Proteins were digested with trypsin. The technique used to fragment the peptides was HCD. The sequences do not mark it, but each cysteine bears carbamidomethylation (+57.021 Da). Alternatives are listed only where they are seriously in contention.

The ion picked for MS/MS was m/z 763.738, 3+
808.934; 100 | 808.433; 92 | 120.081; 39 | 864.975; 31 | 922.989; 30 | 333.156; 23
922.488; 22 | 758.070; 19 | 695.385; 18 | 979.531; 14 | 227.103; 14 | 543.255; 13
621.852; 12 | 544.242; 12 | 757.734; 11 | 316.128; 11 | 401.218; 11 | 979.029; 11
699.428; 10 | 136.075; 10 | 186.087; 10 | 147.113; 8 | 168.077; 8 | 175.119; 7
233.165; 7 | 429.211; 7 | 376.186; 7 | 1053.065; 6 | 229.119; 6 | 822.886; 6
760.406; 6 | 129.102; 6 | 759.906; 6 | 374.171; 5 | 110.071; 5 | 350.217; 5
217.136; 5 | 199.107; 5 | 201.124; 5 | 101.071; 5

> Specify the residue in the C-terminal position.
Arginine, i.e. R.

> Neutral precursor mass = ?
Subtract 1.00728 from the m/z and multiply the result by 3: 2288.192 Da.

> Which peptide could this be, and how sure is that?
QGFIDLPEFPFGLEPRVATR (0.99)

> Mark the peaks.
a1 = 101.07, imm(F) = 120.08, b2-H2O = 168.08, y1 = 175.12, b2 = 186.09, int PE-CO = 199.11, int ID-CO = 201.12, int PE = 227.10, int ID = 229.12, b3-NH3 = 316.13, b3 = 333.16, y6(2+) = 350.22, int PEF = 374.17, int FID = 376.19, b4-NH3 = 429.21, b5-H2O = 543.26, b5-NH3 = 544.24, y11(2+) = 621.85, y12(2+) = 695.39, y6 = 699.43, precursor-H2O(3+) = 757.73, precursor-NH3(3+) = 758.07, y13(2+) = 759.91, y13(2+) iso1 = 760.41, y14(2+) = 808.43, y14(2+) iso1 = 808.93, y15(2+) = 864.98, y17(2+) = 979.03, y17(2+) iso1 = 979.53

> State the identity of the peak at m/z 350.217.
Identity of m/z 350.217: y6(2+) - the last 6 residues (PRVATR), charge 2+.

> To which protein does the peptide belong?
Betaine--homocysteine S-methyltransferase 1 (BHMT, Q93088), residues 259 to 278.

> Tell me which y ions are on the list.
y1, y6, y11, y12, y13, y14, y15 and y17.